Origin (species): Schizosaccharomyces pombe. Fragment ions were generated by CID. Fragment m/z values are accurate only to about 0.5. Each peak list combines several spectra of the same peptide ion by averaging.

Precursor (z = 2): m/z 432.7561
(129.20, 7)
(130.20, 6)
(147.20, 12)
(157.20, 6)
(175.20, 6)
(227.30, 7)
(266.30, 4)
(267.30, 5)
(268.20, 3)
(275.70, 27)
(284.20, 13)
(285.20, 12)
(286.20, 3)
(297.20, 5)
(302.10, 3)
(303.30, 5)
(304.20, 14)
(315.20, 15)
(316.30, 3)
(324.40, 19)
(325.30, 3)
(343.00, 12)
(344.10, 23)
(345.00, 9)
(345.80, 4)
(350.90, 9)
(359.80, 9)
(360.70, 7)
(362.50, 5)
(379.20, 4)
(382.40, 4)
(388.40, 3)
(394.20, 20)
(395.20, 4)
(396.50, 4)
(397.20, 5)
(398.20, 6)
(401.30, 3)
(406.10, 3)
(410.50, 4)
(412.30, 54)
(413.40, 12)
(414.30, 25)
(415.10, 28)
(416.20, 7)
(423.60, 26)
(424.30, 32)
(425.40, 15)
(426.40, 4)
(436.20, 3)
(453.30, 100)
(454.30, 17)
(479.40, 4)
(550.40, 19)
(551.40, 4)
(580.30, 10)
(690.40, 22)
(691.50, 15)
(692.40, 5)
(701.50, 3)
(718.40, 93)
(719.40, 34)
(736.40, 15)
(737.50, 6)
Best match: RQPAPPAK (0.99)
Calculated monoisotopic mass: 863.4977 Da | Cleavages seen: 6 of 7 | From protein: Large ribosomal subunit protein eL21A (rpl2101, Q9UUC1) | Residues: 130-137 | Residues whose order the peaks leave open: R1-Q2
Explained peaks: y1 = 147.20; y3 = 315.20; y4 = 412.30; y6 = 580.30; b2 = 285.20; b3 = 382.40; b4 = 453.30; b5 = 550.40; b5 2+ = 275.70; b6 2+ = 324.40; b7 = 718.40; b7 2+ = 359.80; y3-H2O = 297.20; b4-NH3 = 436.20; b7-NH3 = 701.50; a7 or y7-H2O = 690.40; p-H2O 2+ = 423.60; y4 iso1 = 413.40; b4 iso1 = 454.30; b5 iso1 = 551.40; b7 iso1 = 719.40